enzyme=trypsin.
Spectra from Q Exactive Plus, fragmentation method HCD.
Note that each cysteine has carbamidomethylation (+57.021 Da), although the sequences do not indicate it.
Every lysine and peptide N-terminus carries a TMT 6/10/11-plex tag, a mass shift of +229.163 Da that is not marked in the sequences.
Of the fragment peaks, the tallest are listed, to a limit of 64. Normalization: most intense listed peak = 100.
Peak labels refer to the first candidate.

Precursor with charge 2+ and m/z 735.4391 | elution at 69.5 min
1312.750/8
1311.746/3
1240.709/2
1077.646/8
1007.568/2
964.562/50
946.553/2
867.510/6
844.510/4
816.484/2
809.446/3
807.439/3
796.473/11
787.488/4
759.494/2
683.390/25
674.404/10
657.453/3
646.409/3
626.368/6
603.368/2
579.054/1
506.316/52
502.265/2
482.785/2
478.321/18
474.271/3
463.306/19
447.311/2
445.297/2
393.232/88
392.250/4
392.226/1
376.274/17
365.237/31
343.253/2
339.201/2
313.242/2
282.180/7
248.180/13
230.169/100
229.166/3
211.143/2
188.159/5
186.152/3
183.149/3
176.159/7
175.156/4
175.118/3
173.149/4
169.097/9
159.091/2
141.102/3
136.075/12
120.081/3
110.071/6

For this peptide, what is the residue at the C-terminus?
It is lysine (K).

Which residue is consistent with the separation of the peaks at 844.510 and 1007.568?
Gap of 163.058 observed, consistent with residue mass 163.063 for tyrosine (Y).

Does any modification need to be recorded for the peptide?
Nope.

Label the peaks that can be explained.
136.075 Imm-Y, 141.102 internal PA-CO, 169.097 internal PA, 183.149 internal LP-CO, 211.143 internal LP, 230.169 intact tag, 282.180 internal LPA, 339.201 internal PALG, 365.237 a1, 376.274 y1, 393.232 b1, 445.297 y2-H2O, 463.306 y2, 474.271 y7-NH3++, 478.321 a2, 482.785 y7++, 502.265 internal PALGY, 506.316 b2, 603.368 b3, 626.368 y3, 646.409 a4, 674.404 b4, 683.390 y4, 759.494 a5, 787.488 b5, 796.473 y5, 844.510 b6, 867.510 y6, 946.553 y7-H2O, 964.562 y7, 1007.568 b7, 1077.646 y8

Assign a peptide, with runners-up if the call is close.
1) YLPALGYSK: high, 99%

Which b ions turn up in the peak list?
b1, b2, b3, b4, b5, b6 and b7.

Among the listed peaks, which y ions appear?
y1, y2, y3, y4, y5, y6, y7 and y8.